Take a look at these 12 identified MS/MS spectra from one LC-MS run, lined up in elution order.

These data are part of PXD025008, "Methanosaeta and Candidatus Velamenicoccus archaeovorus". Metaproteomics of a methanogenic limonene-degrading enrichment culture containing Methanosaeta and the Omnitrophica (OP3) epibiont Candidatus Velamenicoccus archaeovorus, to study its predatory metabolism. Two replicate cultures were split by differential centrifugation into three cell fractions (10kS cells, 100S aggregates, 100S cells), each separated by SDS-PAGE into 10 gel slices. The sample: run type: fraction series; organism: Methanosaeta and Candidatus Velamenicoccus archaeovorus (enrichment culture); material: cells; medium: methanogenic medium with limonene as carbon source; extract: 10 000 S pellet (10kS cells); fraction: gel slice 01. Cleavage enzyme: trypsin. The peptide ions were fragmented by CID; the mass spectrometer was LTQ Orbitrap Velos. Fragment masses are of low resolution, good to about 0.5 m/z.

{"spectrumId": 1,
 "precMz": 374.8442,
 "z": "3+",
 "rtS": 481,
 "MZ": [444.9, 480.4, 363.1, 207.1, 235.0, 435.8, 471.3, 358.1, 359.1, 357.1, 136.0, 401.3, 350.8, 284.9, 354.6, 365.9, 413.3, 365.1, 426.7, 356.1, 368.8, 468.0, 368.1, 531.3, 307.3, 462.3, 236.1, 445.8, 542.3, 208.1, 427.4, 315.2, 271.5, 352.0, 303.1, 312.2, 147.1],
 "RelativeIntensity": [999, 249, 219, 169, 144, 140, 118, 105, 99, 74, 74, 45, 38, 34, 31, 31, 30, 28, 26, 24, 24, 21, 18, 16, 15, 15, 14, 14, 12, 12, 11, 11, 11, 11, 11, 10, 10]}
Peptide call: YASTSAETHR (99%)
Error: +0.6 ppm
Bond coverage: 5 of 9
Neutral mass: 1121.511 Da
Annotation: 413.3 (y3), 350.8 (y6++), 401.3 (y7++), 444.9 (y8++), 480.4 (y9++), 235.0 (b2), 435.8 (y8-H2O++), 471.3 (y9-H2O++), 207.1 (a2 or y3++)

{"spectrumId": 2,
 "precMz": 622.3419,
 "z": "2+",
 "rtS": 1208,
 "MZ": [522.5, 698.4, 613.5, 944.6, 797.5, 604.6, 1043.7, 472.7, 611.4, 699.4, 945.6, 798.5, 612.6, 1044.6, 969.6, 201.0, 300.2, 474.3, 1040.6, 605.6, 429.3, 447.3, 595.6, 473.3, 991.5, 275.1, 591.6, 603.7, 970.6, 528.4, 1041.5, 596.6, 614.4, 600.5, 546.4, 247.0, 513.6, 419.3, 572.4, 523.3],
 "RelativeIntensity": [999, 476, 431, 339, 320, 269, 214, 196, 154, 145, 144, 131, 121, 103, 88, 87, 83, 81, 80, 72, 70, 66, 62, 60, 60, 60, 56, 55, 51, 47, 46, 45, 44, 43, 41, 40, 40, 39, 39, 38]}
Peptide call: TVVFVSHAQAGK (99%)
Error: -2.3 ppm
Bond coverage: 8 of 11
Neutral mass: 1242.669 Da
Annotation: 275.1 (y3), 474.3 (y5), 611.4 (y6), 698.4 (y7), 797.5 (y8), 944.6 (y9), 472.7 (y9++), 1043.7 (y10), 522.5 (y10++), 201.0 (b2), 300.2 (b3), 447.3 (b4), 546.4 (b5), 969.6 (b9), 1040.6 (b10), 429.3 (b4-H2O), 528.4 (b5-H2O), 419.3 (a4), 613.5 (precursor-H2O++), 699.4 (y7 iso1), 798.5 (y8 iso1), 945.6 (y9 iso1), 970.6 (b9 iso1), 1041.5 (b10 iso1), 1044.6 (y10 iso1)

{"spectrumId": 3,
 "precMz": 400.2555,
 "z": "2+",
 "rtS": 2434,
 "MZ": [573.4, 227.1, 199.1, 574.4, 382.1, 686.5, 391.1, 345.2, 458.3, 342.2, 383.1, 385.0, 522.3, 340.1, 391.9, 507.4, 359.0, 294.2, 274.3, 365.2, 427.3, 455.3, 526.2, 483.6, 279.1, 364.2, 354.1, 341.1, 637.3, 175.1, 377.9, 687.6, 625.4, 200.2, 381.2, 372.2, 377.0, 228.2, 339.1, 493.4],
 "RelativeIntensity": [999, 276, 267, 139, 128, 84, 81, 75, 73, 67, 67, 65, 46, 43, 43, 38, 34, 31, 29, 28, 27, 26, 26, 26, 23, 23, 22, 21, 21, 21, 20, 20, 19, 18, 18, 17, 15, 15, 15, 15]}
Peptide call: ILDLAVR (99%)
Error: +0.1 ppm
Bond coverage: 6 of 6
Neutral mass: 798.496 Da
Annotation: 175.1 (y1), 274.3 (y2), 345.2 (y3), 458.3 (y4), 573.4 (y5), 686.5 (y6), 227.1 (b2), 342.2 (b3), 455.3 (b4), 526.2 (b5), 625.4 (b6), 199.1 (a2), 427.3 (a4), 391.1 (precursor-H2O++), 574.4 (y5 iso1), 687.6 (y6 iso1)

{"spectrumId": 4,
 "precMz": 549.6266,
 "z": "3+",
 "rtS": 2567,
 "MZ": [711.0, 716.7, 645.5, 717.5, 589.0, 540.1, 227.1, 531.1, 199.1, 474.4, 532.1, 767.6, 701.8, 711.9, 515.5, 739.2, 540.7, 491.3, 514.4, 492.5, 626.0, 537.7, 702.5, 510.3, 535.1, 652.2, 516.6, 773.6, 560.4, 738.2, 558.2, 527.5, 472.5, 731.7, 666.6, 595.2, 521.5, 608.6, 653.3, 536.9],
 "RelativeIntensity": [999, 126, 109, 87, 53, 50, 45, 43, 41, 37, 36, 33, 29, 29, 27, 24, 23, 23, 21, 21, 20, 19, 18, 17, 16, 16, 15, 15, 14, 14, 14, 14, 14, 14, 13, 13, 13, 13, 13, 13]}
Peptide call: LIMIDKDEESIAAAK (90%)
Error: -1.0 ppm
Bond coverage: 4 of 14
Neutral mass: 1645.858 Da
Annotation: 589.0 (y11++), 645.5 (y12++), 711.0 (y13++), 474.4 (y13+++), 767.6 (y14++), 227.1 (b2), 199.1 (a2)

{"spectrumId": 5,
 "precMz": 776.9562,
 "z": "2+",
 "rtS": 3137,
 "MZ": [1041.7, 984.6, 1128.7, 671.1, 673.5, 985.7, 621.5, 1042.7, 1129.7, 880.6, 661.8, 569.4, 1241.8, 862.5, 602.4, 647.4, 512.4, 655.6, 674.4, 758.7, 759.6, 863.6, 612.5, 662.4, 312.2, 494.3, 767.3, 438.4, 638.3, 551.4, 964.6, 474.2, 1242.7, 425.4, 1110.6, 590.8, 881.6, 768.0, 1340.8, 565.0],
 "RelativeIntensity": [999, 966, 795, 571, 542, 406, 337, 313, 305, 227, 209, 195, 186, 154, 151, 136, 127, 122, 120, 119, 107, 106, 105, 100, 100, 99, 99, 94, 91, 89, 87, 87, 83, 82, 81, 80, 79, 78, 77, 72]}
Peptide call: IVVLSGPTIAQEVAR (99%)
Error: -0.4 ppm
Bond coverage: 8 of 14
Neutral mass: 1551.898 Da
Annotation: 474.2 (y4), 602.4 (y5), 673.5 (y6), 984.6 (y9), 1041.7 (y10), 1128.7 (y11), 565.0 (y11++), 1241.8 (y12), 621.5 (y12++), 1340.8 (y13), 671.1 (y13++), 312.2 (b3), 425.4 (b4), 512.4 (b5), 569.4 (b6), 880.6 (b9), 1110.6 (y11-H2O), 612.5 (y12-H2O++), 494.3 (b5-H2O), 551.4 (b6-H2O), 862.5 (b9-H2O), 768.0 (precursor-H2O++), 674.4 (y6 iso1), 863.6 (b9-H2O iso1), 881.6 (b9 iso1), 985.7 (y9 iso1), 1042.7 (y10 iso1), 1129.7 (y11 iso1), 1242.7 (y12 iso1)

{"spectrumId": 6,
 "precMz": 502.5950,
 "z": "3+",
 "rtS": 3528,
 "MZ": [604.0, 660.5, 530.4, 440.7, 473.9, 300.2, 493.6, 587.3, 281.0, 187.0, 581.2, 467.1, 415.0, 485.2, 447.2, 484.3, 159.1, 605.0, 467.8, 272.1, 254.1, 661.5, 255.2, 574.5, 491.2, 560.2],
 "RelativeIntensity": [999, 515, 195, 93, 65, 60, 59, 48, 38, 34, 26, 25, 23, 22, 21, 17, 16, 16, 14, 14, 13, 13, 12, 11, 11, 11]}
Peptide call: DAIFIDKFM[+15.9949]VYK (90%)
Error: -0.3 ppm
Bond coverage: 4 of 11
Neutral mass: 1504.763 Da
Annotation: 473.9 (y7++), 530.4 (y8++), 604.0 (y9++), 660.5 (y10++), 440.7 (y10+++), 187.0 (b2), 300.2 (b3), 447.2 (b4)

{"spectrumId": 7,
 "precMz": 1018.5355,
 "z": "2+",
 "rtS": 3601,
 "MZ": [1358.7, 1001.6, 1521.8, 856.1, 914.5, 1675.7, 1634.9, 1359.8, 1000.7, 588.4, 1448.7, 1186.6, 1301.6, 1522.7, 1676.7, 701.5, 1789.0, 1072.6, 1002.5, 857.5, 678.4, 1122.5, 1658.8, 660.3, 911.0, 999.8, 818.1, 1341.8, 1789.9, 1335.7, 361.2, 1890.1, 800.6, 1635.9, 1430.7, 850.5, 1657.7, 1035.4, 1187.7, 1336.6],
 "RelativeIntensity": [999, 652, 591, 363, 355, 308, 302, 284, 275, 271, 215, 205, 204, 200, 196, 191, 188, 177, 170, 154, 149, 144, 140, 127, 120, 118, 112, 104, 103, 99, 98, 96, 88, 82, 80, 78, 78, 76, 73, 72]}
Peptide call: GASSVLYGDNASGGVINIITK (99%)
Error: -1.0 ppm
Bond coverage: 15 of 20
Neutral mass: 2035.056 Da
Annotation: 361.2 (y3), 588.4 (y5), 701.5 (y6), 800.6 (y7), 857.5 (y8), 914.5 (y9), 1001.6 (y10), 1072.6 (y11), 1186.6 (y12), 1301.6 (y13), 1358.7 (y14), 1521.8 (y15), 1634.9 (y16), 818.1 (y16++), 911.0 (y18++), 678.4 (b7), 850.5 (b9), 1035.4 (b11), 1122.5 (b12), 1335.7 (b15), 1448.7 (b16), 1675.7 (b18), 1789.0 (b19), 660.3 (b7-H2O), 1430.7 (b16-H2O), 1657.7 (b18-H2O), 1658.8 (b18-NH3), 1890.1 (b20 or y19-H2O), 1002.5 (y10 iso1), 1187.7 (y12 iso1), 1336.6 (b15 iso1), 1359.8 (y14 iso1), 1522.7 (y15 iso1), 1635.9 (y16 iso1), 1676.7 (b18 iso1), 1789.9 (b19 iso1)

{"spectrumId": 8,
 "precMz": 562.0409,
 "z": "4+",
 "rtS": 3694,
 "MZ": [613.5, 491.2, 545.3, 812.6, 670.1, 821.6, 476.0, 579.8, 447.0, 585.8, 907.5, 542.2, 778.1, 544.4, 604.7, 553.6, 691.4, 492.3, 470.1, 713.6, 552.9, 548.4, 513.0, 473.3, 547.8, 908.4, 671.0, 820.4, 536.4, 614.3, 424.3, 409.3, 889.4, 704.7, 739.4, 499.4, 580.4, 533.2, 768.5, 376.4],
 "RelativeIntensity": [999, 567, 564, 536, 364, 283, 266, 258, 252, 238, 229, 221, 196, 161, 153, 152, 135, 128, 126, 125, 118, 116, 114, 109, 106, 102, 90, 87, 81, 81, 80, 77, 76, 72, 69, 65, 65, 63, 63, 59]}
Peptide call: TKHDVVAFVNNLSESLGTDAK (90%)
Error: -1.8 ppm
Bond coverage: 8 of 20
Neutral mass: 2244.134 Da
Annotation: 491.2 (y5), 691.4 (y7), 820.4 (y8), 907.5 (y9), 376.4 (b7++), 499.4 (b9++), 613.5 (b11++), 670.1 (b12++), 713.6 (b13++), 778.1 (b14++), 821.6 (b15++), 585.8 (b16+++), 473.3 (y5-H2O), 889.4 (y9-H2O), 812.6 (b15-H2O++), 492.3 (y5 iso1), 908.4 (y9 iso1)

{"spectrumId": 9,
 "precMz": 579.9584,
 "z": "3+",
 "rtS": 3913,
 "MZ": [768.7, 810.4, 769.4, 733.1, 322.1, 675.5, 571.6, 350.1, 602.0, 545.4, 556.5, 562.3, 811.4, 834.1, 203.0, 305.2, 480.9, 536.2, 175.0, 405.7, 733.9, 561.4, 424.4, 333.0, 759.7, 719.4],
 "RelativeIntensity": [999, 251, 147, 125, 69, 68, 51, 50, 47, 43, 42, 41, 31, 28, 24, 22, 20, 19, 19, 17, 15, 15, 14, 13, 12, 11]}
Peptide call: AMADFLEIKGENPFR (99%)
Error: -1.3 ppm
Bond coverage: 8 of 14
Neutral mass: 1736.853 Da
Annotation: 322.1 (y2), 480.9 (y8++), 545.4 (y9++), 602.0 (y10++), 675.5 (y11++), 733.1 (y12++), 768.7 (y13++), 834.1 (y14++), 556.5 (y14+++), 203.0 (b2), 305.2 (y2-NH3)

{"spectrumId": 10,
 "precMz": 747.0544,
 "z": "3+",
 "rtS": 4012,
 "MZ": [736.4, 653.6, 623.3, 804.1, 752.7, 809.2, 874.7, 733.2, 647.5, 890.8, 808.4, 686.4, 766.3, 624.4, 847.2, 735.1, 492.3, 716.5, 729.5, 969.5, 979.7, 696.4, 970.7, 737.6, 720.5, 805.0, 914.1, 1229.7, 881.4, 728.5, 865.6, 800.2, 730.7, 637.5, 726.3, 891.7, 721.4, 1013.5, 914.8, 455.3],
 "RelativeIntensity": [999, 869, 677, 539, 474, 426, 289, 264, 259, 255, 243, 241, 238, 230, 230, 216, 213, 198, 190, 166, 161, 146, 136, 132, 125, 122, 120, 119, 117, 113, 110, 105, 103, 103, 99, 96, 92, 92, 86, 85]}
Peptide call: [-17.0265]-QAVPLMITERPLVGTDMEQK (90%)
Error: +1.1 ppm
Bond coverage: 6 of 19
Neutral mass: 2238.141 Da
Annotation: 808.4 (y7), 637.5 (y11++), 752.7 (y13++), 809.2 (y14++), 874.7 (y15++), 979.7 (y17++), 653.6 (y17+++), 492.3 (b5), 623.3 (b6), 736.4 (b7), 716.5 (b13++), 865.6 (y15-H2O++), 624.4 (b6 iso1), 737.6 (b7 iso1)

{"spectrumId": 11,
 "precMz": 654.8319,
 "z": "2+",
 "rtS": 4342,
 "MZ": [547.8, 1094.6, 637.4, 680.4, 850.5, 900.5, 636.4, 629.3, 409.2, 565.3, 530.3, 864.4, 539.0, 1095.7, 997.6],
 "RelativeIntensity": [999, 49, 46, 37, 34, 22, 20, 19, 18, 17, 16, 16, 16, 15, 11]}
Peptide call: DVPFGLDGVFSR (99%)
Error: -1.3 ppm
Bond coverage: 5 of 11
Neutral mass: 1307.649 Da
Annotation: 409.2 (y3), 565.3 (y5), 680.4 (y6), 850.5 (y8), 1094.6 (y10), 547.8 (y10++), 629.3 (b6), 900.5 (b9), 1095.7 (y10 iso1)

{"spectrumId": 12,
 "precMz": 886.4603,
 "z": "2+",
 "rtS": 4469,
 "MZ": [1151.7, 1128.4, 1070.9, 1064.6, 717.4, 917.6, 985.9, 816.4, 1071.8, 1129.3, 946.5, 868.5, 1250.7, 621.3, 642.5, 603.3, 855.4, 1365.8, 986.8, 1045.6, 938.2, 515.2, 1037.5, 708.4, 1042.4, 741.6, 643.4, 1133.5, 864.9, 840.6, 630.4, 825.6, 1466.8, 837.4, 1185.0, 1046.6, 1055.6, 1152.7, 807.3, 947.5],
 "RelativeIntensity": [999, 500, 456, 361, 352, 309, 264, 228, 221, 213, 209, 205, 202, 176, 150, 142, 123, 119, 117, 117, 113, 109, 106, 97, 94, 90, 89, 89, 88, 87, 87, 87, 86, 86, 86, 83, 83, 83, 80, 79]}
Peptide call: TGFTDVSFTVSLADLAK (99%)
Error: +1.2 ppm
Bond coverage: 9 of 16
Neutral mass: 1770.906 Da
Annotation: 630.4 (y6), 717.4 (y7), 816.4 (y8), 917.6 (y9), 1064.6 (y10), 1151.7 (y11), 1250.7 (y12), 1365.8 (y13), 1466.8 (y14), 621.3 (b6), 708.4 (b7), 855.4 (b8), 1055.6 (b10), 603.3 (b6-H2O), 837.4 (b8-H2O), 1037.5 (b10-H2O), 1152.7 (y11 iso1)